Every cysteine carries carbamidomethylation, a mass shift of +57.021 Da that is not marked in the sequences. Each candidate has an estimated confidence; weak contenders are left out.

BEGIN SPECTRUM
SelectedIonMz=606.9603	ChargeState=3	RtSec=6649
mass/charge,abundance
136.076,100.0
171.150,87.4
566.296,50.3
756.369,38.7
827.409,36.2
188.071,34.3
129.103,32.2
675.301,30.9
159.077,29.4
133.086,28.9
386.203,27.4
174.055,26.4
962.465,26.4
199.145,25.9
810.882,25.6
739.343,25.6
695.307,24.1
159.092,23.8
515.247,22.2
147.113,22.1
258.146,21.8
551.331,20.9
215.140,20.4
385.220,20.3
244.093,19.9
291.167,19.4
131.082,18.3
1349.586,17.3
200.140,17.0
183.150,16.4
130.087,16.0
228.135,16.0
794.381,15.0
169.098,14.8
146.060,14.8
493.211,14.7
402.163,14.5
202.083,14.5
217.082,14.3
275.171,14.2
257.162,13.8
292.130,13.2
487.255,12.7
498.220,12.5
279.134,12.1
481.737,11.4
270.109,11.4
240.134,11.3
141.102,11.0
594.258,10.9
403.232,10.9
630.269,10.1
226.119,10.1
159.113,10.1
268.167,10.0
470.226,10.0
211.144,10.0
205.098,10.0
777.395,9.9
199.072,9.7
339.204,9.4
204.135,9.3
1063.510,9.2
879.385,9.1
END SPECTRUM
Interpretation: ASENIYSNLAW[Trp->Kynurenin]YQQK - fairly high
Formula: C81H119N21O27 | Theoretical neutral mass: 1817.8584 Da | Matched intensity: 45% | Backbone bonds with an ion: 10 of 14 | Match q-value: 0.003
Annotation:
mz,ion
129.103,y1-H2O
130.087,y1-NH3
131.082,a2
136.076,imm(Y)
147.113,y1
159.077,b2
159.092,imm(W)
257.162,y2-H2O
258.146,y2-NH3
270.109,b3-H2O
275.171,y2
385.220,y3-H2O
386.203,y3-NH3
402.163,b4
403.232,y3
487.255,a5
498.220,b5-NH3
515.247,b5
566.296,y4
739.343,y5-NH3
756.369,y5
827.409,y6
879.385,b8
1063.510,b10

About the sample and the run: Digestion protease: trypsin. Acquisition details: instrument Q Exactive HF, fragmentation HCD.